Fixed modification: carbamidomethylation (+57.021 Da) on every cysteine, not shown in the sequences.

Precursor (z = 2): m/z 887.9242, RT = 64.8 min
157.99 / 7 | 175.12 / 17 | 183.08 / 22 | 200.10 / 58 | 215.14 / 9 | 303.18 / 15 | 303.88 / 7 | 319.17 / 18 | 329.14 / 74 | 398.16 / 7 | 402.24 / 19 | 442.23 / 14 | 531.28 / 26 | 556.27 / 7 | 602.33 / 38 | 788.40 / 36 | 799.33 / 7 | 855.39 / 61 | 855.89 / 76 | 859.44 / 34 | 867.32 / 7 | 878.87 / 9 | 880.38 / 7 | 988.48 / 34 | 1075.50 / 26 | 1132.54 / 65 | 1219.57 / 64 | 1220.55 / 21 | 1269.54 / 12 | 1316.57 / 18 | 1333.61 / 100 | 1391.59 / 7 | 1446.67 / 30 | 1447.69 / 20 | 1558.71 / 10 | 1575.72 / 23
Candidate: AQEINSGSEAWAEVQR
P(correct): 99%
Modified residues: none | Chemical formula: C74H115N23O28 | Mass error: +3.2 ppm | Protein: Aminopeptidase NAALADL1 (Naaladl1, Q7M758) | Location: 708-723 | Observed mass: 1773.834 Da
Assigned peaks: 1333.61 y12 | 329.14 b3 | 1132.54 y10 | 1219.57 y11 | 200.10 b2 | 602.33 y5 | 788.40 y6 | 859.44 y7 | 988.48 y8 | 1446.67 y13 | 531.28 y4 | 1075.50 y9 | 1575.72 y14 | 183.08 b2-NH3 | 402.24 y3 | 1316.57 y12-NH3 | 175.12 y1 | 303.18 y2 | 442.23 b4 | 1558.71 y14-NH3 | 556.27 b5

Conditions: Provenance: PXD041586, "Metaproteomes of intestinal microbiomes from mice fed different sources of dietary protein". Experimental condition: strain: C57BL/6J; material: feces; treatment: 20% casein protein diet. Digestion: trypsin. MS/MS on Q Exactive HF, fragmentation by HCD.